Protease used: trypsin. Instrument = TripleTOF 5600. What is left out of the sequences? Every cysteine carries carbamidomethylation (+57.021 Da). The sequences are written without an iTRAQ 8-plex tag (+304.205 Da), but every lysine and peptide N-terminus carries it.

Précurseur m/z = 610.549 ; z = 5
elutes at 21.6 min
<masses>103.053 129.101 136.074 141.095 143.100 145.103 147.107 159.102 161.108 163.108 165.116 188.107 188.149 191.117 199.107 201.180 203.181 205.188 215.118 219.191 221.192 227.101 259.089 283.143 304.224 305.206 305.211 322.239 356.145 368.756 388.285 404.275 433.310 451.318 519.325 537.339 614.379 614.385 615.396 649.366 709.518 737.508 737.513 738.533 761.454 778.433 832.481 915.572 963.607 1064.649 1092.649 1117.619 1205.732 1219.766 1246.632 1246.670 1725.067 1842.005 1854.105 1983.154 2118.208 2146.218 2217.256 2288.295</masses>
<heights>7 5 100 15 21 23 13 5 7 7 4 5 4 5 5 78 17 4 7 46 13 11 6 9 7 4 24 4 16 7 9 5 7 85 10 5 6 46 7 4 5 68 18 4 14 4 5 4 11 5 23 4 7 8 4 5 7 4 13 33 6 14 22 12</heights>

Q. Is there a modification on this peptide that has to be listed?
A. None to report.

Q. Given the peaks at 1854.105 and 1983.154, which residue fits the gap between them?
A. Here the gap is 129.049, a match for glutamate (E) with its residue mass of 129.043.

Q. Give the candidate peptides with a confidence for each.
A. KPEEISKEEYAAFYK (confident)

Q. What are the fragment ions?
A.
451.32 y_1
614.38 y_2
761.45 y_3
832.48 y_4
737.51 b_1
963.61 b_3
1092.65 b_4
1205.73 b_5
1725.07 b_7
1854.11 b_8
1983.15 b_9
2146.22 b_10
2217.26 b_11
2288.30 b_12
433.31 y_1-H2O
709.52 a_1
1064.65 a_4
2118.21 a_10
356.15 internal-PEE
136.07 immonium Y
305.21 intact tag

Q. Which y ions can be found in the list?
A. y1, y2, y3 and y4.

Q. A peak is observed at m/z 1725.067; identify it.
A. At m/z 1725.067 the ion is b_7, which denotes the first 7 residues (KPEEISK), charge 1+.

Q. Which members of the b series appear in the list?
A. b1, b3, b4, b5, b7, b8, b9, b10, b11 and b12.

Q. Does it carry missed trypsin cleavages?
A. 1 altogether: after K7.